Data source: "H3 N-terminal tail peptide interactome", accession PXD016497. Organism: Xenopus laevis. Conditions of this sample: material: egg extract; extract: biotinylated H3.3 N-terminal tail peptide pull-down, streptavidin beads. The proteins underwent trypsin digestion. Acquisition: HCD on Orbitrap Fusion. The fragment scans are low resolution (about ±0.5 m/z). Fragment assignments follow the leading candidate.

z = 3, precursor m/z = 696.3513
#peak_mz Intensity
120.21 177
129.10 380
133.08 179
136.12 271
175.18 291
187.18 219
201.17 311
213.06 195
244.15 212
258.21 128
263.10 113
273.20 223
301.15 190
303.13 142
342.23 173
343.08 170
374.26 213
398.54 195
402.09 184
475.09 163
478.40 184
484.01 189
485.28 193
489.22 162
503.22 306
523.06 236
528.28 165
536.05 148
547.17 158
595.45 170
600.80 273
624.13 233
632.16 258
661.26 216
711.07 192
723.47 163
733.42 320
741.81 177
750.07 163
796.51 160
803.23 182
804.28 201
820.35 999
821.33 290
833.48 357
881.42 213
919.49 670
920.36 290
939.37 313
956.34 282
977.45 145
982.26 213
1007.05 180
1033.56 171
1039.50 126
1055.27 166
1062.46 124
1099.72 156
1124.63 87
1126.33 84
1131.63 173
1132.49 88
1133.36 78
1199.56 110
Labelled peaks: 175.18 y1 | 303.13 y2 | 374.26 y3 | 503.22 y4 | 632.16 y5 | 733.42 y6 | 820.35 y7 | 919.49 y8 | 1131.63 y10 | 301.15 b2 | 485.28 b4 | 956.34 b8 | 528.28 b9++ | 939.37 b8-NH3 | 273.20 a2 | 821.33 y7 M+1 | 920.36 y8 M+1 | 1132.49 y10 M+1
Ranking:
  NWLANEVEVLVSTEEAQR (confidence 99%)
Molecular formula: C90H143N25O32
Calculated monoisotopic mass: 2086.0331 Da
Bond coverage: 12 of 17
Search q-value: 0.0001
Order not shown by the fragments: N1-W2, L3-A4, N5-E8